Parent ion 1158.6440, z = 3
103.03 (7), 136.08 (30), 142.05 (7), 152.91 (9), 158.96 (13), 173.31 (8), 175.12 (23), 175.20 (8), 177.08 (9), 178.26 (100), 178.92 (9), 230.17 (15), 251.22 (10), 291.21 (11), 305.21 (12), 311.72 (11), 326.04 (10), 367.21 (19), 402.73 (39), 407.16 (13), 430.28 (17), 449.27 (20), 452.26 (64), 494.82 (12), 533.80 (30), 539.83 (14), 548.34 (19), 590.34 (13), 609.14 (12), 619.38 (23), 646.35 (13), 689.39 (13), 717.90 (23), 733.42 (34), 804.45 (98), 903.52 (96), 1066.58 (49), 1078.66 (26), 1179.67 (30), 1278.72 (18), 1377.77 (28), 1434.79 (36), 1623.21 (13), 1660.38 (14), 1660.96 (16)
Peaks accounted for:
- y1, 175.12
- y4, 430.28
- y6, 646.35
- y7, 1078.66
- y7(2+), 539.83
- y10, 1377.77
- y10(2+), 689.39
- y11, 1434.79
- y11(2+), 717.90
- y13, 1660.96
- b2, 449.27
- b3, 548.34
- b4, 619.38
- b6, 733.42
- b7, 804.45
- b8, 903.52
- b9, 1066.58
- b10, 1179.67
- b11, 1278.72
- int. YDQ, 407.16
- Imm-Y, 136.08
- cleaved tag, 305.21
Best match: [TMTpro]-GSVAGGAVYLVYDQELLGPSDK[TMTpro]SEAALR - highly likely, 90%
Calculated mass: 3472.8699 Da
Precursor mass error: +11.6 ppm
Share of listed intensity explained: 60%
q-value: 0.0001
Protein: MICOS complex subunit MIC13 (Micos13, Q8R404)
Protein's organism: Mus musculus
Measured neutral mass: 3472.910 Da

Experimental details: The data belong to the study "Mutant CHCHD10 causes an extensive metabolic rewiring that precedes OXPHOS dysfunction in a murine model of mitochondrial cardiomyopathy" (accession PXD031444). Sample from Mus musculus. The sample: material: heart. The peptides result from digestion with trypsin. Instrument = Orbitrap Fusion Lumos; fragmentation = HCD.